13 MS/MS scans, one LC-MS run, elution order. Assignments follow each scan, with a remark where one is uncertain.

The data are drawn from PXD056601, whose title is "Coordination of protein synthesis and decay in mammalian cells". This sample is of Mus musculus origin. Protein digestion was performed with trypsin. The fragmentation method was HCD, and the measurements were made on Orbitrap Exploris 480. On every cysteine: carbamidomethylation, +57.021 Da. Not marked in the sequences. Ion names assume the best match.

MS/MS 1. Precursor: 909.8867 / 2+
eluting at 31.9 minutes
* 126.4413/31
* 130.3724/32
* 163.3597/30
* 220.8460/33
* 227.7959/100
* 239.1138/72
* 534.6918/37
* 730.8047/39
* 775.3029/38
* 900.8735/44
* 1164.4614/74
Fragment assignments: b2 (239.1138), y12-H2O^2 (730.8047), y6 (775.3029), p-NH3^2 (900.8735), y9 (1164.4614)
Best match: THTGEKPYECNHCGK as its M+1 isotope (0.60)
Measured neutral mass: 1817.759 Da (M+1 peak)

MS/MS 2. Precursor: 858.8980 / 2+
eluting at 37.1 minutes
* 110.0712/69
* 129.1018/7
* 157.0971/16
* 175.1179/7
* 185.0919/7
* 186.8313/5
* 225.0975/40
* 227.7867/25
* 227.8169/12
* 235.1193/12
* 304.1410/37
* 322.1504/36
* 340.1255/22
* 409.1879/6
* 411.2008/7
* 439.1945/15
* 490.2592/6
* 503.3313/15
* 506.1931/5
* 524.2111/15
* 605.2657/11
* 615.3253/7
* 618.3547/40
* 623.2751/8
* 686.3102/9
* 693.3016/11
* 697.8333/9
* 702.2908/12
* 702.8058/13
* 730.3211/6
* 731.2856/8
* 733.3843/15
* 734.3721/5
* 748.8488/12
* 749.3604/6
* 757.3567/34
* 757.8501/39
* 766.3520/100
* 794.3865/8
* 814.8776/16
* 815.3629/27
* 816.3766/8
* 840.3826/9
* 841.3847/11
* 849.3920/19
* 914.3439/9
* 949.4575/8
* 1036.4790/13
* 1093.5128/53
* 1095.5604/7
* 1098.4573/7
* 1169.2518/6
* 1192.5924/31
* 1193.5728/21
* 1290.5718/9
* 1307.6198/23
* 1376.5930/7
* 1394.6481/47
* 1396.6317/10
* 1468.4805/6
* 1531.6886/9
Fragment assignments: H immonium (110.0712), y1-H2O (129.1018), a2 (157.0971), b2 (185.0919), internal-HS (225.0975), internal-PH (235.1193), b3-H2O (304.1410), b3 (322.1504), internal-HSD (340.1255), b4 (409.1879), internal-HSDV (439.1945), y4 (503.3313), b5-H2O (506.1931), b5 (524.2111), b6-H2O (605.2657), y5 (618.3547), b6 (623.2751), y13^2 (697.8333), y6 (733.3843), y14-H2O^2 (757.3567), y14-NH3^2 (757.8501), y14^2 (766.3520), y15^2 (814.8776), p-H2O^2 (849.3920), y8 (949.4575), y9 (1036.4790), y10 (1093.5128), y11 (1192.5924), y12-NH3 (1290.5718), y12 (1307.6198), y13 (1394.6481), y14 (1531.6886)
Best match: SPHSDVGSTDDDRTVK as its M+1 isotope (0.99)
Formula: C68H110N22O30 | Monoisotopic mass: 1714.7758 Da | Organism: Mus musculus | Measured neutral mass: 1715.781 Da (M+1 peak)

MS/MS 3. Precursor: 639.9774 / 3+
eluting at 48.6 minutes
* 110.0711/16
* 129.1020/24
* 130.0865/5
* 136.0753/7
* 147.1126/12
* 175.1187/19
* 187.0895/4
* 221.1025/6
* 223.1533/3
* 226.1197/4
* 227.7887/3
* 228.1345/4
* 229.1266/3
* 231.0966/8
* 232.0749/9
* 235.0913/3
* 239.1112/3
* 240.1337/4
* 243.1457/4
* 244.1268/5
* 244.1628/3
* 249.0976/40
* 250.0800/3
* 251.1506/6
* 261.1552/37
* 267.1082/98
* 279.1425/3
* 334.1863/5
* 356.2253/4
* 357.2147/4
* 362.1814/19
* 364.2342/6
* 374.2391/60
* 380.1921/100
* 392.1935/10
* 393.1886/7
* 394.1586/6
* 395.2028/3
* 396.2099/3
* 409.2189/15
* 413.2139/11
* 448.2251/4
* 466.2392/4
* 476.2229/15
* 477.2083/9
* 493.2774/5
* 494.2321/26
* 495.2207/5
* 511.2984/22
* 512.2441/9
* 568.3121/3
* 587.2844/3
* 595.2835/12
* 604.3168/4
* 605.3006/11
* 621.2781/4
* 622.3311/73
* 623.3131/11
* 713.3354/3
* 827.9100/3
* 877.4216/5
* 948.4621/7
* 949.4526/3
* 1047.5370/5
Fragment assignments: nothing assigned
Best match: no confident match
Measured neutral mass: 1916.910 Da

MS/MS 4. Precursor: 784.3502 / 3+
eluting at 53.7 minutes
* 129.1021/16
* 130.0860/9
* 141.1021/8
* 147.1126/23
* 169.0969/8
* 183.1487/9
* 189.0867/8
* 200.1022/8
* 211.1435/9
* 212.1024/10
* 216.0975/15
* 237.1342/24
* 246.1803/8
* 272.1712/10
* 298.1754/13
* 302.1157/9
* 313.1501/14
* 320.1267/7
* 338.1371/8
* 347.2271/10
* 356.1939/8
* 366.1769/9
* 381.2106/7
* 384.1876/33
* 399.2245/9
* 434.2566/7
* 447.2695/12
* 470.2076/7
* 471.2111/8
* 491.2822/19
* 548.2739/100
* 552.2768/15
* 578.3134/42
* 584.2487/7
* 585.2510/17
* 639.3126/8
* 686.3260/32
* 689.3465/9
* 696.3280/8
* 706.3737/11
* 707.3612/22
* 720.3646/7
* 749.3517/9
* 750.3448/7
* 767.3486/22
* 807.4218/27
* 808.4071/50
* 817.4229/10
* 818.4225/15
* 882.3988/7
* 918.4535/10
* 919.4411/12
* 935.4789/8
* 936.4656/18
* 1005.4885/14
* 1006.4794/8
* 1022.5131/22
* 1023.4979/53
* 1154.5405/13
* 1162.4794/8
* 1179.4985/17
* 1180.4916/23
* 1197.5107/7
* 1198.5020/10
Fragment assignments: y1-H2O (129.1021), y1-NH3 (130.0860), a2 (141.1021), y1 (147.1126), b2 (169.0969), internal-ST (189.0867), internal-PN (212.1024), internal-NT (216.0975), y2 (246.1803), internal-PNT (313.1501), y3 (347.2271), a4 (356.1939), b4-H2O (366.1769), b4 (384.1876), y4 (434.2566), y5 (491.2822), b6 (552.2768), y6 (578.3134), b7 (639.3126), y7-H2O (689.3465), b8 (696.3280), y7 (707.3612), b9-H2O (749.3517), b9-NH3 (750.3448), y8 (808.4071), y9-H2O (918.4535), y9-NH3 (919.4411), y9 (936.4656), y10-H2O (1005.4885), y10-NH3 (1006.4794), y10 (1023.4979), y11 (1154.5405), b14-H2O (1179.4985), b14-NH3 (1180.4916), b14 (1197.5107)
Best match: APNTPASGANGDGSMSQTQ(deam)SGSTVK (0.70); else APNTPASGANGDGSMSQ(deam)TQSGSTVK (0.20)
Organism: Achromobacter lyticus | Measured neutral mass: 2350.029 Da

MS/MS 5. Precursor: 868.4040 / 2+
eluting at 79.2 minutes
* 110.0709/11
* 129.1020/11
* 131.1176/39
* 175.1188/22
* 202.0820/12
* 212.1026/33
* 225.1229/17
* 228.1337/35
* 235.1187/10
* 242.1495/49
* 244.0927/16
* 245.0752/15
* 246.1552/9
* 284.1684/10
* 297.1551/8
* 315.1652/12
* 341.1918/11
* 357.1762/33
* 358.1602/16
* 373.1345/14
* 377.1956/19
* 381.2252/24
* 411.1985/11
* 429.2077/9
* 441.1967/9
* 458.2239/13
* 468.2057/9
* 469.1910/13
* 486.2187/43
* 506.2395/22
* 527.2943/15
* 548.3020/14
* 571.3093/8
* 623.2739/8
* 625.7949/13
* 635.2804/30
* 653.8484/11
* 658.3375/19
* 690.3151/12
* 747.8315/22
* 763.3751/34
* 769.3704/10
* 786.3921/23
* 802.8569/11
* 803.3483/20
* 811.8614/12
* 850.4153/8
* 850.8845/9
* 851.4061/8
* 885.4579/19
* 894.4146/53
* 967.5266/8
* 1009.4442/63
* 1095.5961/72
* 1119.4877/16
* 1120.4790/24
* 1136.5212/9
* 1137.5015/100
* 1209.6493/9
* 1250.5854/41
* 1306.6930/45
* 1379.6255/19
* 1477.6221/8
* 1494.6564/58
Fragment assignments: y1 (175.1188), b2-NH3 (225.1229), b2 (242.1495), internal-QD (244.0927), internal-DE (245.0752), y2 (246.1552), b3 (357.1762), internal-DEI (358.1602), internal-QDE (373.1345), y3 (377.1956), a4 (458.2239), b4-H2O (468.2057), b4-NH3 (469.1910), b4 (486.2187), y4 (506.2395), y10^2 (625.7949), y5 (635.2804), y11^2 (690.3151), y12^2 (747.8315), y6 (763.3751), y13-H2O^2 (802.8569), y13-NH3^2 (803.3483), y13^2 (811.8614), y7 (894.4146), y8 (1009.4442), y9-H2O (1119.4877), y9-NH3 (1120.4790), y9 (1137.5015), y10 (1250.5854), y11 (1379.6255), y12-NH3 (1477.6221), y12 (1494.6564)
Best match: LQDEIQN(deam)MKEEMAR (0.99)
Formula: C70H118N20O27S2 | Monoisotopic mass: 1734.7917 Da | Precursor mass error: +1.0 ppm | Organism: Mus musculus | Measured neutral mass: 1734.793 Da

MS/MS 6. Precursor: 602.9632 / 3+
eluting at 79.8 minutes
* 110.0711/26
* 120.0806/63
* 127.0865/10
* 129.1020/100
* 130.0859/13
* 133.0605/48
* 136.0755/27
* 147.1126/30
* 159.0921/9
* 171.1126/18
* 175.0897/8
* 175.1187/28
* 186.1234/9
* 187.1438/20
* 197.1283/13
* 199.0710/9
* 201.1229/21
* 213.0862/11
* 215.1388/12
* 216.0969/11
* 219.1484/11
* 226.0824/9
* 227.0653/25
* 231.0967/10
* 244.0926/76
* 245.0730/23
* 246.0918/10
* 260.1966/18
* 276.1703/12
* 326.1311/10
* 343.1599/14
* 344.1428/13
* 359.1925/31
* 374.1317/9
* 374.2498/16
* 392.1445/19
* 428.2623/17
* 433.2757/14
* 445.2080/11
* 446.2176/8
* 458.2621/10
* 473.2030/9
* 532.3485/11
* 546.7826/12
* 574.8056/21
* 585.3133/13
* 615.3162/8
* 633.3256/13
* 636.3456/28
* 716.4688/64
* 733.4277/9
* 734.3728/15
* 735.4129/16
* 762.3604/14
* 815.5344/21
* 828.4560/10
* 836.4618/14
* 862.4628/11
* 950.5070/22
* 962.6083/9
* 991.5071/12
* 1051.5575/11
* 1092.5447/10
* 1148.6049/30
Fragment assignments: F immonium (120.0806), y1 (175.1187), a2 (216.0969), b2-H2O (226.0824), b2-NH3 (227.0653), b2 (244.0926), b3-NH3 (326.1311), b3 (343.1599), y3 (374.2498), y10^2 (574.8056), y5 (636.3456), y6 (735.4129), y7 (836.4618), y8 (950.5070), y9 (1051.5575), y10 (1148.6049)
Best match: N(deam)QVAMNPTNTVFDAKR (0.65); else NQ(deam)VAMNPTNTVFDAKR (0.35)
Organism: Mus musculus | Measured neutral mass: 1805.868 Da

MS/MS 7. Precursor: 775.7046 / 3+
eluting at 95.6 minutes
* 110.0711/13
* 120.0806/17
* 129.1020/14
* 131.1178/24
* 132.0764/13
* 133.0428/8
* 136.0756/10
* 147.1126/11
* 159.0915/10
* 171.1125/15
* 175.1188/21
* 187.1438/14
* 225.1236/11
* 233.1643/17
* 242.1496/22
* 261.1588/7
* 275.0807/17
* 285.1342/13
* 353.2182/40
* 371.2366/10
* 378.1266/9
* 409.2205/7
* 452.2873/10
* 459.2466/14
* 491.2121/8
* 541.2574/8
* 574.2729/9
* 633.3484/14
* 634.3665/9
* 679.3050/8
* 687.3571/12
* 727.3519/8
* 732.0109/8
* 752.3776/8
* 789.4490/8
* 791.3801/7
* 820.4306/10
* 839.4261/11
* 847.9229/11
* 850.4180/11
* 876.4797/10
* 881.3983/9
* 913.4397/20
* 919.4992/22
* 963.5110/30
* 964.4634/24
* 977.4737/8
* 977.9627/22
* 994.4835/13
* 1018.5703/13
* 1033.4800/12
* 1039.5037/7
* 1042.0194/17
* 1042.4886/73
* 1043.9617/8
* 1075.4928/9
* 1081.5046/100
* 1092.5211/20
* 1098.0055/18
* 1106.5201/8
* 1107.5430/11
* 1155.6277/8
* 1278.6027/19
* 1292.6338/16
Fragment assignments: F immonium (120.0806), y1 (175.1188), b2-NH3 (225.1236), b2 (242.1496), y3 (409.2205), y12^2 (727.3519), y13^2 (791.3801), y7 (839.4261), y14^2 (847.9229), y15^2 (913.4397), y16^2 (977.9627), y17-H2O^2 (1033.4800), y9 (1039.5037), y17^2 (1042.4886), y18-NH3^2 (1098.0055), y18^2 (1106.5201)
Best match: LQEEMLQREEAESTLQ(deam)SFR (0.95)
Formula: C97H157N27O37S | Monoisotopic mass: 2324.0954 Da | Precursor mass error: -1.5 ppm | Organism: Mus musculus | Measured neutral mass: 2324.092 Da

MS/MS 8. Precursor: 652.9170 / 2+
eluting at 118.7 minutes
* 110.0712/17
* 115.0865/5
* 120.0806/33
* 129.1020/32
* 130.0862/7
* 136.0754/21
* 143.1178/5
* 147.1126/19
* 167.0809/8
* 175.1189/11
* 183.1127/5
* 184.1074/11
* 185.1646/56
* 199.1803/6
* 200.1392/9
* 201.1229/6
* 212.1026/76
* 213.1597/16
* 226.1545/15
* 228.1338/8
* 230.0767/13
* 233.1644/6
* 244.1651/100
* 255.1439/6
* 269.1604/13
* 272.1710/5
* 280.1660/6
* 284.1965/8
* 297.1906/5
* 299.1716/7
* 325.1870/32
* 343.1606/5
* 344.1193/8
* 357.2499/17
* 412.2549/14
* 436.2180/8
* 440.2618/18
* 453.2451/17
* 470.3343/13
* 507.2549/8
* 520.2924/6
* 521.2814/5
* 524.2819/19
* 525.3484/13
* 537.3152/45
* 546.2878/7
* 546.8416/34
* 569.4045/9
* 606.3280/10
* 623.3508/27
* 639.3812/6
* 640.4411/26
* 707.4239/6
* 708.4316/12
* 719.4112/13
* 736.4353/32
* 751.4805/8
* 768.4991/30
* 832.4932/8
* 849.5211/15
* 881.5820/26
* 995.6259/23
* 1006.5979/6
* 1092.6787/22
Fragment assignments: y1-H2O (129.1020), y1-NH3 (130.0862), y1 (147.1126), internal-PN-CO (184.1074), a2 (185.1646), internal-NI-CO (200.1392), internal-PN (212.1026), b2 (213.1597), y2-H2O (226.1545), internal-NI (228.1338), y2 (244.1651), internal-AVL (284.1965), internal-QAV (299.1716), internal-LPN (325.1870), y3 (357.2499), internal-IQAV (412.2549), internal-PNIQ (453.2451), y4 (470.3343), internal-PNIQA (524.2819), y10^2 (546.8416), y5 (569.4045), internal-PNIQAV (623.3508), y6 (640.4411), b7-NH3 (719.4112), b7 (736.4353), y7 (768.4991), y8 (881.5820), y9 (995.6259), y10 (1092.6787)
Best match: VLPNIQAVLLPK (0.99)
Formula: C62H109N15O15 | Monoisotopic mass: 1303.8228 Da | Precursor mass error: -2.5 ppm | Measured neutral mass: 1303.819 Da

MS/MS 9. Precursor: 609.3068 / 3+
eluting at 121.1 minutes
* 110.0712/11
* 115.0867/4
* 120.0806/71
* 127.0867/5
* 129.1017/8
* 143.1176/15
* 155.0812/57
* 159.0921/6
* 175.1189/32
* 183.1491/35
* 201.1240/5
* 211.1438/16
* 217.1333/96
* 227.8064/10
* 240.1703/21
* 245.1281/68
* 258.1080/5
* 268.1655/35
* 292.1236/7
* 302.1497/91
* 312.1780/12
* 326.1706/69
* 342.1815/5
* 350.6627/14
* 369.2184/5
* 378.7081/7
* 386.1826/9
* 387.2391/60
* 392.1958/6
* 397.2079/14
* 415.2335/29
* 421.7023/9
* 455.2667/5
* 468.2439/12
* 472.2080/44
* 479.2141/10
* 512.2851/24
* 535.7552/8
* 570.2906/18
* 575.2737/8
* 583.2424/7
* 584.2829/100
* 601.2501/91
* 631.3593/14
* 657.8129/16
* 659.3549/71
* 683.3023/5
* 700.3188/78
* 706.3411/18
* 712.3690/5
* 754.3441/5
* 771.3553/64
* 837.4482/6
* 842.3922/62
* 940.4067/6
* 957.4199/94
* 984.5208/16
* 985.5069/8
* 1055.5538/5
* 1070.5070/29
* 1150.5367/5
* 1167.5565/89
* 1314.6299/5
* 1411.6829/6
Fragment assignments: nothing assigned
Best match: not identified
Measured neutral mass: 1824.899 Da

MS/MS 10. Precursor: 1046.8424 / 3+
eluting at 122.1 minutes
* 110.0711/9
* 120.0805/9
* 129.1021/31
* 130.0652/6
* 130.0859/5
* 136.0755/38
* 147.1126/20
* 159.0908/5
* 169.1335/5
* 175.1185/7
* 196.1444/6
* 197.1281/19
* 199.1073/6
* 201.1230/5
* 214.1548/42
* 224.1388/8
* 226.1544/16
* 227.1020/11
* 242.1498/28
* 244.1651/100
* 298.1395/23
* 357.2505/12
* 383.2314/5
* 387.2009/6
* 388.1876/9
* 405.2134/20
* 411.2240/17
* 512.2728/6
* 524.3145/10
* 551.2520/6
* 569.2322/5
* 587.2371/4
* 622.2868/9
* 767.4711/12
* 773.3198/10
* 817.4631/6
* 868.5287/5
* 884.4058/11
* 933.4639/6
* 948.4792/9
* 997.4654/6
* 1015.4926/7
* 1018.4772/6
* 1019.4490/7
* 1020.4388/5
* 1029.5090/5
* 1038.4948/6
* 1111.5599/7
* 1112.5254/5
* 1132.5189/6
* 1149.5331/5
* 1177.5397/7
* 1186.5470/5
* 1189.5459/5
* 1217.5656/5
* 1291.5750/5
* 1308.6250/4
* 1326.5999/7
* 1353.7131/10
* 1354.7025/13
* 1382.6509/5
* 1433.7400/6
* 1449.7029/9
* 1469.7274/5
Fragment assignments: H immonium (110.0711), F immonium (120.0805), y1-H2O (129.1021), y1-NH3 (130.0859), Y immonium (136.0755), y1 (147.1126), W immonium (159.0908), internal-TP (199.1073), a2 (214.1548), b2-H2O (224.1388), y2-H2O (226.1544), internal-PE (227.1020), b2 (242.1498), y2 (244.1651), internal-PEA (298.1395), y3 (357.2505), b3-H2O (387.2009), b3-NH3 (388.1876), b3 (405.2134), internal-PEAL (411.2240), b4-NH3 (551.2520), b5-NH3 (622.2868), y7 (767.4711), b15-NH3^2 (884.4058), y20-NH3^2 (1111.5599), b9-NH3 (1132.5189), b9 (1149.5331), b20-NH3^2 (1177.5397), b10-NH3 (1189.5459), y12 (1353.7131), b24-NH3^2 (1382.6509)
Best match: QLYYAMEHLGTSFKDPDSWTPEALIPK as its M+1 isotope (0.90)
Formula: C145H213N33O43S | Monoisotopic mass: 3136.5216 Da | Organism: Mus musculus | Measured neutral mass: 3137.505 Da (M+1 peak)

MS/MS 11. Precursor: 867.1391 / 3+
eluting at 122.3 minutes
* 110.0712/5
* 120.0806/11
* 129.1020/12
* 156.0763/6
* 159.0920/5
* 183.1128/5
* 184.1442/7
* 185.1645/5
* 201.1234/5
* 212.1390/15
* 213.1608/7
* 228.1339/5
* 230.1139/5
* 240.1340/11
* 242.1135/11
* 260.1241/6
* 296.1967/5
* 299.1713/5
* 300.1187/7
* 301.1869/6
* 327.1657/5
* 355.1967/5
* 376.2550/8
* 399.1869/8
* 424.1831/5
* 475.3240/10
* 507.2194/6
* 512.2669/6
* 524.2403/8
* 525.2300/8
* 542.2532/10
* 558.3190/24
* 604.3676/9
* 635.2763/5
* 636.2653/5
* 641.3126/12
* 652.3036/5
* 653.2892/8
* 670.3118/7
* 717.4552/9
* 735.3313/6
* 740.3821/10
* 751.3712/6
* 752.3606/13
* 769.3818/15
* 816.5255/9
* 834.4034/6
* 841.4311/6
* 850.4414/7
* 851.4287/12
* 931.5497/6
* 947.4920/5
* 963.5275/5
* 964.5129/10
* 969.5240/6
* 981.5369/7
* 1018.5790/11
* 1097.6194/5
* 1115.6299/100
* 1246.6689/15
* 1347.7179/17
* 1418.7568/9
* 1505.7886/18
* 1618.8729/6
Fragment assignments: nothing assigned
Best match: no reliable match
Measured neutral mass: 2598.395 Da

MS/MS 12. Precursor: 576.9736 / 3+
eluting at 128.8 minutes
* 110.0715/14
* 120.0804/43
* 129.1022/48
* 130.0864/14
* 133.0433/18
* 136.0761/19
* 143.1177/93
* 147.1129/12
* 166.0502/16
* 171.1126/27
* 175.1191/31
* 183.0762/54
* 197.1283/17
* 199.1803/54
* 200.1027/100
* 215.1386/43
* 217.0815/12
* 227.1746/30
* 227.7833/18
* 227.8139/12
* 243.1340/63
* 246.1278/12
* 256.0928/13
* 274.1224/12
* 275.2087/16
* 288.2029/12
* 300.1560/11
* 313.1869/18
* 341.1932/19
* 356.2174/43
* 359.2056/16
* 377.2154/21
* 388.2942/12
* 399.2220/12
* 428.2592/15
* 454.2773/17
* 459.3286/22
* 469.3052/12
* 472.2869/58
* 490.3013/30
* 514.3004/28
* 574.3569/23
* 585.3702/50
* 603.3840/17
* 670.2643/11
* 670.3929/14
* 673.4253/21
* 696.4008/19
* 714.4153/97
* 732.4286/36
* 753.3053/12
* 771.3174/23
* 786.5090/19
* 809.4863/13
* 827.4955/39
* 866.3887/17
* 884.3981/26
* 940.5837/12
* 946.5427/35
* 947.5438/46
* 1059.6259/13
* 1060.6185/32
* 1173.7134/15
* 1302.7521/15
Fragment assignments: nothing assigned
Best match: none found
Measured neutral mass: 1727.899 Da

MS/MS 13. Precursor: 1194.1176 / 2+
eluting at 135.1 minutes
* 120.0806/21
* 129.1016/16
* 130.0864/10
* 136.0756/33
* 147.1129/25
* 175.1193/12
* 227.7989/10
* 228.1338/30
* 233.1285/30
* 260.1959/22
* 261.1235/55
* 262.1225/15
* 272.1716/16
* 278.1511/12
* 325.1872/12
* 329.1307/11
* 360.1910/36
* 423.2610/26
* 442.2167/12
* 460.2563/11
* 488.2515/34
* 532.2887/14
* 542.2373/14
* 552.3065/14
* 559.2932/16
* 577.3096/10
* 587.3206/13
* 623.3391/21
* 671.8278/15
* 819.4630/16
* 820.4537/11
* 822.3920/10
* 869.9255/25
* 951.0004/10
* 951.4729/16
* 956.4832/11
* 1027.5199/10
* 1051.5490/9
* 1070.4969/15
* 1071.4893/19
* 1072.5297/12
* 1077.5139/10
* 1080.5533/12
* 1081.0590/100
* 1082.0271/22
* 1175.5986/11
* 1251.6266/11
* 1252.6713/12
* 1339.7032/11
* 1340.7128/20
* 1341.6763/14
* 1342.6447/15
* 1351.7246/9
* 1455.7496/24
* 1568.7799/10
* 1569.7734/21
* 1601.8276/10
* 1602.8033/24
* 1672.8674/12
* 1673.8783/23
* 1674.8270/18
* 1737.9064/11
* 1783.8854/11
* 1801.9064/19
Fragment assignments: F immonium (120.0806), y1-H2O (129.1016), y1-NH3 (130.0864), Y immonium (136.0756), y1 (147.1129), b3 (228.1338), y2 (260.1959), b4 (325.1872), internal-VPY (360.1910), y3 (423.2610), a5 (460.2563), b5 (488.2515), y4 (552.3065), b6 (587.3206), y5 (623.3391), y7 (819.4630), b10 (1070.4969), y19^2 (1080.5533), b15 (1568.7799), y14 (1601.8276), y15 (1672.8674), y15 M+1 (1673.8783), y16-NH3 (1783.8854)
Best match: GAVPYVQAFDSLLANPVAEYLK, carrying a sodium ion in place of a proton (+21.982 Da) at an undetermined site (0.90)
Organism: Mus musculus | Measured neutral mass: 2386.221 Da